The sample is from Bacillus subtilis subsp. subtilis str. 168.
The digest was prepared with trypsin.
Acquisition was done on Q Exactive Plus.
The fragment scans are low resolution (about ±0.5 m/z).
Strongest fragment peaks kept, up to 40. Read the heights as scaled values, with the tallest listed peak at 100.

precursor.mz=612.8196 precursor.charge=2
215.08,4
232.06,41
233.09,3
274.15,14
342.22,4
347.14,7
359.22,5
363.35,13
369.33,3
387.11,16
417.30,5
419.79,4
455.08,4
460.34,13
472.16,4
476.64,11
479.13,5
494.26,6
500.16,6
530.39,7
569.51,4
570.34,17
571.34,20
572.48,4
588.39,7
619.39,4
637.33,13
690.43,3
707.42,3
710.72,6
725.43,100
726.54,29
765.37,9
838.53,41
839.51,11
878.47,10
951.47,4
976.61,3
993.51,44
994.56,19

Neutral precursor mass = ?
Mass (neutral) 1223.625 Da, computed as (m/z − 1.00728) × 2.

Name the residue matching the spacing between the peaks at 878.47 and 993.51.
A gap of 115.04 fits aspartate (D), residue mass 115.03.

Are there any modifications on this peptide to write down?
No, none to report.

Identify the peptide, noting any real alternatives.
SGEIIHQLDGR [very high, 99%]

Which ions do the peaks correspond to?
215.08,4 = y(2)-NH3
232.06,41 = y(2)
233.09,3 = ?
274.15,14 = b(3)
342.22,4 = ?
347.14,7 = y(3)
359.22,5 = a(4)
363.35,13 = y(6)^2
369.33,3 = b(4)-H2O
387.11,16 = b(4)
417.30,5 = ?
419.79,4 = y(7)^2
455.08,4 = ?
460.34,13 = y(4)
472.16,4 = ?
476.64,11 = y(8)^2
479.13,5 = ?
494.26,6 = ?
500.16,6 = b(5)
530.39,7 = ?
569.51,4 = y(10)^2
570.34,17 = y(5)-H2O
571.34,20 = y(5)-NH3
572.48,4 = y(5)-NH3 iso1
588.39,7 = y(5)
619.39,4 = b(6)-H2O
637.33,13 = b(6)
690.43,3 = ?
707.42,3 = y(6)-H2O
710.72,6 = ?
725.43,100 = y(6)
726.54,29 = y(6) iso1
765.37,9 = b(7)
838.53,41 = y(7)
839.51,11 = y(7) iso1
878.47,10 = b(8)
951.47,4 = y(8)
976.61,3 = b(9)-NH3
993.51,44 = b(9)
994.56,19 = b(9) iso1

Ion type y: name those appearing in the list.
y2, y3, y4, y5, y6, y7, y8 and y10.